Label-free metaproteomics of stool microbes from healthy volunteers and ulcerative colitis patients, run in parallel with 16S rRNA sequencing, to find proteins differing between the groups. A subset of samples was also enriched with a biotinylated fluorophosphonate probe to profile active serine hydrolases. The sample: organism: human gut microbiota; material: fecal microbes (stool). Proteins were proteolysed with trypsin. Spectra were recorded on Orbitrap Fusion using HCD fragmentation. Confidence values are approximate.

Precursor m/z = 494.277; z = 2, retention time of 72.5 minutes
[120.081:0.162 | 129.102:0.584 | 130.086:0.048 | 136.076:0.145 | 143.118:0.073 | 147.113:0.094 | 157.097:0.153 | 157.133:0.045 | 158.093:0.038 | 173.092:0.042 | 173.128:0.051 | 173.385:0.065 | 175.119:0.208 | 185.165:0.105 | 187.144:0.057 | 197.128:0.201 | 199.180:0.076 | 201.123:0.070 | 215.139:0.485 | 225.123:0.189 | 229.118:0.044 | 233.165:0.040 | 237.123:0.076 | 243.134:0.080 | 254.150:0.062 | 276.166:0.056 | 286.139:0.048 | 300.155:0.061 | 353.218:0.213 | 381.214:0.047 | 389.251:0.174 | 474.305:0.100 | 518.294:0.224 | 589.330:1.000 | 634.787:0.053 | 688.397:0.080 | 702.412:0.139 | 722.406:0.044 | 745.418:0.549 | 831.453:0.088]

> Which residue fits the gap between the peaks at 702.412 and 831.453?
The gap equals 129.041 and corresponds to glutamate (E), which has a residue mass of 129.043.

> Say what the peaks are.
129.10 is a2 | 157.10 is b2 | 158.09 is y1-NH3 | 175.12 is y1 | 286.14 is b3 | 381.21 is b4-H2O | 474.31 is y4 | 589.33 is y5 | 702.41 is y6 | 831.45 is y7

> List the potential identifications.
* GVELDSVLR 99%

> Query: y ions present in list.
y1, y4, y5, y6 and y7.